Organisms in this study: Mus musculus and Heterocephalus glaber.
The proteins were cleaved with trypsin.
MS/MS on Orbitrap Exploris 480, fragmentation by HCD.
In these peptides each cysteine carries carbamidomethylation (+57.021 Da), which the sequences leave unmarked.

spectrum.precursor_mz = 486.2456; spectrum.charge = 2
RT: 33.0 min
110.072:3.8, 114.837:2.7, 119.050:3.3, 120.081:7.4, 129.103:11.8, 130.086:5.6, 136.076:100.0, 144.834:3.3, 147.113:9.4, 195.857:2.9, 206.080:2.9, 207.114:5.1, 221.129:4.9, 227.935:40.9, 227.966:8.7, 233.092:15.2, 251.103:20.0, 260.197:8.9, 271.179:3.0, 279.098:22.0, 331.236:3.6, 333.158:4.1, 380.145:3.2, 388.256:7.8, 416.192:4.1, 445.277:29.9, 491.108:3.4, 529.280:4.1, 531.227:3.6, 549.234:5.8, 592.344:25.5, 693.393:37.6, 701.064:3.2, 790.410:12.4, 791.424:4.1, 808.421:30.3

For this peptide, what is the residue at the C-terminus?
Lysine (K)

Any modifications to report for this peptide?
Yes (deamidation on N2).

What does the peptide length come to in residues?
It has 9 residues.

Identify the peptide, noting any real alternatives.
#1 YN(+0.98)TFGGALK - 99%

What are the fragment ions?
120.081  imm F
129.103  y1-H2O
130.086  y1-NH3
136.076  imm Y
147.113  y1
251.103  a2
260.197  y2
279.098  b2
331.236  y3
333.158  internal-FGGA
380.145  b3
388.256  y4
445.277  y5
592.344  y6
693.393  y7
790.410  y8-H2O
808.421  y8